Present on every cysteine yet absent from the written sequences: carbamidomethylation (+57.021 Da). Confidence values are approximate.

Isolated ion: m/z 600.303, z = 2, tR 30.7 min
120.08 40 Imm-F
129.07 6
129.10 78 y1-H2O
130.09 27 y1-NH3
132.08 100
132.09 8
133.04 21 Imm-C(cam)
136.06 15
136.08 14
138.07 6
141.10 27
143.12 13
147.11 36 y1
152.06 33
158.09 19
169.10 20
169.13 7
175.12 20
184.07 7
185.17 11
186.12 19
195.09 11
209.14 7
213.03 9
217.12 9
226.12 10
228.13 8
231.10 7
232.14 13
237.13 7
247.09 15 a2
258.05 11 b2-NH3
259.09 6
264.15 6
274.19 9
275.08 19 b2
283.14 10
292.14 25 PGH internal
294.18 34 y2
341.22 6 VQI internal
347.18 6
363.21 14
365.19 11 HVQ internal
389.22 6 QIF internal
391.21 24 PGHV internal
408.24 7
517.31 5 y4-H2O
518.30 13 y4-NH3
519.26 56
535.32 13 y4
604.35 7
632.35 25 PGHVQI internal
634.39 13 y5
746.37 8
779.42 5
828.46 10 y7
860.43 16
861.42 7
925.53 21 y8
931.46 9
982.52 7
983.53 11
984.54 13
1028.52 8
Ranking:
1) NCPGHVQIFK, probability 99%
Molecular formula: C53H82N16O14S
Calculated monoisotopic mass: 1198.5917 Da
Explained intensity: 42%
Backbone bonds with an ion: 6 of 9
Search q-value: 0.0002
Measured neutral mass: 1198.591 Da
Cleavage: one end was not made by the enzyme
Order not shown by the fragments: N1-C2, G4-H5, Q7-I8

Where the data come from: The study covers Candida albicans and Proteus mirabilis HI4320. Conditions of this sample: strain: HI4320; medium: KBM cell culture medium; treatment: none (unconditioned medium); time: 5 h. Protein cleavage by trypsin. Instrument = Q Exactive HF.